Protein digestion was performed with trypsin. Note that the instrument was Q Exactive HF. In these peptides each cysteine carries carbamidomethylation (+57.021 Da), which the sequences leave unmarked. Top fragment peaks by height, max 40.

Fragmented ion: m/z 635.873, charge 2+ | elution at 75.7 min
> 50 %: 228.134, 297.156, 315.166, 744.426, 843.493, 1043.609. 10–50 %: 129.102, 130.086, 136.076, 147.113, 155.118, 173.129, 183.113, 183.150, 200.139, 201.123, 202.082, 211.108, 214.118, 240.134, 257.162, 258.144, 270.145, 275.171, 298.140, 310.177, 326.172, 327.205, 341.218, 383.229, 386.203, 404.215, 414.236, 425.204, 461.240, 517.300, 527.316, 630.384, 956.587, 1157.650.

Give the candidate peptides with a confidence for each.
INSLVNLLEQK, 0.99

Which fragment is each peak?
147.11 [y1], 275.17 [y2], 404.22 [y3], 517.30 [y4], 630.38 [y5], 744.43 [y6], 843.49 [y7], 956.59 [y8], 1043.61 [y9], 1157.65 [y10], 228.13 [b2], 315.17 [b3], 527.32 [b5], 129.10 [y1-18], 130.09 [y1-17], 257.16 [y2-18], 258.14 [y2-17], 386.20 [y3-18], 211.11 [b2-17], 297.16 [b3-18], 298.14 [b3-17], 200.14 [a2], 173.13 [SL-28 internal], 183.11 [SL-18 internal], 201.12 [SL internal], 202.08 [NS internal], 214.12 [VN internal], 327.21 [LVN internal], 341.22 [NLL internal], 414.24 [NSLV internal]

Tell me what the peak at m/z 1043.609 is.
The ion y9 gives the peak at m/z 1043.609; it corresponds to the last 9 residues (SLVNLLEQK), charge 1+.

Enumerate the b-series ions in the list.
b2, b3 and b5.

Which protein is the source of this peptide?
C1q domain-containing protein (DPMN_104995, A0A9D4K0J0), residues 12 to 22.